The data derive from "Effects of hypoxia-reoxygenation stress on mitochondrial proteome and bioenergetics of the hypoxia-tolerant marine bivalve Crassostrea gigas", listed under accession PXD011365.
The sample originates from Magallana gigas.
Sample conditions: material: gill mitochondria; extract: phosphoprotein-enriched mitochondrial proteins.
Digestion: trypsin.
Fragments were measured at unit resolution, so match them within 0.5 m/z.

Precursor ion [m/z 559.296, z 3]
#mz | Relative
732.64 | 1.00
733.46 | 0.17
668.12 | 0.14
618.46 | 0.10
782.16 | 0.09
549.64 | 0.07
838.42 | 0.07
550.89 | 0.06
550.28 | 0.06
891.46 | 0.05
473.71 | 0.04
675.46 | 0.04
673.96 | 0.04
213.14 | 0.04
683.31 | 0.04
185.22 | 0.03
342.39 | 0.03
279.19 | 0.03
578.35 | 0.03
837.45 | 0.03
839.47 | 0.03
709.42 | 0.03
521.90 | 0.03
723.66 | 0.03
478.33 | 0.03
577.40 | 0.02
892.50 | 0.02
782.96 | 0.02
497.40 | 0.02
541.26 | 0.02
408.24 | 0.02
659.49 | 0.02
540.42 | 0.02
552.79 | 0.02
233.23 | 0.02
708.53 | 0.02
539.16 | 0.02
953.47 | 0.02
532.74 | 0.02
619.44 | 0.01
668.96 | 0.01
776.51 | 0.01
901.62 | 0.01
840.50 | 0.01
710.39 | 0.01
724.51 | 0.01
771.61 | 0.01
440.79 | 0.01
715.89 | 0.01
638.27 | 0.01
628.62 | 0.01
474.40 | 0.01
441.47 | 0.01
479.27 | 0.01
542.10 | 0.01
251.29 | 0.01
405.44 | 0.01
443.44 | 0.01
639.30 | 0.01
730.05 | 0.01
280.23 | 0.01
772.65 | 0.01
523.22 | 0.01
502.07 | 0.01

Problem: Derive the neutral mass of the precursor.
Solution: 1674.866 Da [(m/z − 1.00728) × 3].

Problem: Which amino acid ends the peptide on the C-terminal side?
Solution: Arginine [R].

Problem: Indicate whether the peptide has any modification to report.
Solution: No, nothing to report.

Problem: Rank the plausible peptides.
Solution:
1) IVEVNQLAYREEGR [99%]

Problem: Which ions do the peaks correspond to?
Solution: 732.64 = y12^2; 668.12 = y11^2; 618.46 = y10^2; 782.16 = y13^2; 213.14 = b2; 683.31 = b6; 185.22 = a2; 497.40 = y8^2

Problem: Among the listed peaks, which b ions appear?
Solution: b2 and b6.

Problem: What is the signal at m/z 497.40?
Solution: The signal at m/z 497.40 corresponds to y8^2, namely the last 8 residues (LAYREEGR), charge 2+.